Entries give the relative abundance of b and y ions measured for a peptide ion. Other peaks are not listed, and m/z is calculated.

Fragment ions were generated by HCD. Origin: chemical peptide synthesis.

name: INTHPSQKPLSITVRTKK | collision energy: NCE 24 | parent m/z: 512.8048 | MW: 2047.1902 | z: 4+
147.113   13 <y1>, 211.147   2 <y5+++>, 228.134   21 <b2>, 329.182   5 <b3>, 381.580   28 <y10+++>, 453.743   16 <b8++>, 466.241   11 <b4>, 466.798   4 <y8++>
506.288   10 <b14+++>, 523.340   3 <y9++>, 528.326   54 <y14+++>, 571.866   67 <y10++>, 574.012   26 <y15+++>, 602.328   3 <b11++>, 607.695   74 <y16+++>, 634.702   23 <b17+++>
635.914   3 <y11++>, 645.709   100 <y17+++>, 732.473   2 <y6>, 778.384   7 <b7>, 791.986   20 <y14++>, 906.479   5 <b8>, 932.589   2 <y8>
//

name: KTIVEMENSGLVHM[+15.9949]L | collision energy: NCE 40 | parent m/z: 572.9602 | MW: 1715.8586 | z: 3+
132.102   24 <y1>, 230.150   12 <b2>, 279.137   42 <y2>, 314.678   4 <y5++>, 343.234   16 <b3>, 416.196   100 <y3>, 442.302   23 <b4>, 473.239   4 <b8++>
515.265   40 <y4>, 571.345   41 <b5>, 628.349   11 <y5>, 685.370   25 <y6>, 702.385   20 <b6>, 772.402   11 <y7>, 831.428   9 <b7>, 886.445   5 <y8>
945.471   5 <b8>
//

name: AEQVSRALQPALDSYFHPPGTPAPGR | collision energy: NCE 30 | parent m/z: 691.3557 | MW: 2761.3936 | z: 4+
175.119   5 <y1>, 201.087   19 <b2>, 329.146   14 <b3>, 329.193   5 <y3>, 336.177   4 <b6++>, 371.696   6 <b7++>, 376.706   1 <y8++>, 425.233   38 <y9++>
428.214   4 <b4>, 492.267   8 <b9++>, 493.762   10 <y10++>, 497.283   8 <y5>, 515.246   1 <b5>, 540.793   4 <b10++>, 567.296   3 <y11++>, 576.312   3 <b11++>
593.965   23 <y17+++>, 598.331   1 <y6>, 648.828   3 <y12++>, 671.347   5 <b6>, 742.384   15 <b7>, 749.857   23 <y14++>, 752.405   17 <y8>, 779.070   9 <y22+++>
806.399   36 <y15++>, 812.092   13 <y23+++>, 841.918   11 <y16++>, 844.427   1 <b24+++>, 849.458   100 <y9>, 854.779   13 <y24+++>, 855.468   46 <b8>, 890.444   62 <y17++>
983.527   41 <b9>, 986.517   11 <y10>, 1133.566   3 <b21++>, 1133.585   3 <y11>, 1151.617   3 <b11>, 1383.680   1 <y13>
//

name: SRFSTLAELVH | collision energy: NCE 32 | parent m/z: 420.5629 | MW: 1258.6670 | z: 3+
156.077   100 <y1>, 244.140   6 <b2>, 255.145   22 <y2>, 284.658   1 <y5++>, 290.148   1 <b5++>, 368.229   12 <y3>, 391.209   4 <b3>, 478.241   8 <b4>
497.272   16 <y4>, 568.309   27 <y5>, 579.289   36 <b5>, 681.393   4 <y6>, 692.373   13 <b6>, 763.410   3 <b7>, 892.452   1 <b8>
//

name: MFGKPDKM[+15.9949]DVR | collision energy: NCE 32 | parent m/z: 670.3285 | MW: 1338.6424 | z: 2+
175.119   12 <y1>, 274.187   100 <y2>, 279.116   12 <b2>, 336.138   10 <b3>, 438.716   8 <y7++>, 464.233   8 <b4>, 502.763   3 <y8++>, 531.274   12 <y9++>
604.808   11 <y10++>, 664.345   14 <y5>, 676.312   4 <b6>, 779.372   3 <y6>, 876.424   81 <y7>, 1061.541   10 <y9>, 1066.470   23 <b9>, 1208.609   2 <y10>
//

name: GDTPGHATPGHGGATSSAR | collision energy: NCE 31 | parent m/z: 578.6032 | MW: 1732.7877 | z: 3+
173.056   8 <b2>, 175.119   7 <y1>, 274.103   11 <b3>, 333.188   2 <y3>, 369.164   1 <b8++>, 420.220   8 <y4>, 422.207   33 <y9++>, 450.718   5 <y10++>
499.244   44 <y11++>, 514.731   14 <b11++>, 543.242   10 <b12++>, 549.768   23 <y12++>, 565.237   6 <b6>, 571.752   9 <b13++>, 585.286   16 <y13++>, 592.305   10 <y6>
607.271   4 <b14++>, 636.274   6 <b7>, 649.326   33 <y7>, 653.816   17 <y14++>, 682.327   25 <y15++>, 701.311   1 <b16++>, 706.348   100 <y8>, 730.853   57 <y16++>
737.321   10 <b8>, 843.407   3 <y9>, 891.396   18 <b10>, 900.428   5 <y10>, 997.481   23 <y11>, 1098.529   5 <y12>, 1169.566   3 <y13>
//

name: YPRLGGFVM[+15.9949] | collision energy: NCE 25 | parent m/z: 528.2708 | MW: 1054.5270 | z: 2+
166.053   100 <y1>, 261.123   1 <b2>, 265.122   27 <y2>, 396.214   4 <b7++>, 412.190   2 <y3>, 417.224   3 <b3>, 445.748   6 <b8++>, 446.739   15 <y8++>
469.212   1 <y4>, 526.233   2 <y5>, 530.309   3 <b4>, 587.330   3 <b5>, 639.317   2 <y6>, 644.352   5 <b6>, 791.420   43 <b7>, 795.418   5 <y7>
890.488   94 <b8>, 892.471   7 <y8>
//

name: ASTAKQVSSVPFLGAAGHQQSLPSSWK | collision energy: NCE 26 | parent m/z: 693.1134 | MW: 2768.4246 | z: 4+
147.113   6 <y1>, 159.076   4 <b2>, 333.192   3 <y2>, 343.695   2 <b7++>, 430.727   5 <b9++>, 459.256   2 <b5>, 507.256   3 <y4>, 528.788   4 <b11++>
587.315   5 <b6>, 602.322   2 <b12++>, 604.309   100 <y5>, 604.313   100 <y17+++>, 627.815   6 <y11++>, 637.336   4 <y18+++>, 656.010   2 <b20+++>, 663.333   7 <y12++>
666.346   2 <y19+++>, 686.383   7 <b7>, 698.852   7 <y13++>, 727.363   54 <y14++>, 728.380   18 <y21+++>, 773.415   5 <b8>, 783.905   34 <y15++>, 804.425   5 <y7>
857.439   17 <y16++>, 860.447   18 <b9>, 905.965   79 <y17++>, 932.484   5 <y8>, 959.516   26 <b10>, 1254.623   2 <y11>
//

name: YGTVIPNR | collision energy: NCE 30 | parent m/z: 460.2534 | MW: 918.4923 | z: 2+
175.119   9 <y1>, 221.092   19 <b2>, 250.153   3 <y4++>, 289.162   2 <y2>, 322.140   14 <b3>, 386.215   100 <y3>, 421.208   3 <b4>, 499.299   67 <y4>
598.367   38 <y5>, 699.415   24 <y6>, 756.436   44 <y7>
//

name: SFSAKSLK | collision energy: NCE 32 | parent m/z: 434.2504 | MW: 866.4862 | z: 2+
147.113   29 <y1>, 235.108   24 <b2>, 260.197   6 <y2>, 317.200   12 <y6++>, 322.140   2 <b3>, 347.229   22 <y3>, 390.734   14 <y7++>, 393.177   1 <b4>
475.324   11 <y4>, 521.272   2 <b5>, 546.361   14 <y5>, 608.304   3 <b6>, 633.393   100 <y6>, 721.388   3 <b7>, 780.461   3 <y7>
//

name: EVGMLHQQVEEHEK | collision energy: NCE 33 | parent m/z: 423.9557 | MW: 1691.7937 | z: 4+
147.113   31 <y1>, 207.111   6 <y3++>, 229.118   16 <b2>, 271.632   4 <y4++>, 276.155   26 <y2>, 385.688   7 <y6++>, 388.520   13 <y9+++>, 413.214   58 <y3>
426.214   11 <y10+++>, 469.894   5 <y11+++>, 488.902   5 <y12+++>, 513.746   5 <y8++>, 542.257   50 <y4>, 582.276   69 <y9++>, 638.818   47 <y10++>, 667.323   4 <b6>
671.299   100 <y5>, 704.338   4 <y11++>, 732.849   7 <y12++>, 770.368   34 <y6>, 898.427   16 <y7>, 923.440   3 <b8>, 1026.485   19 <y8>
//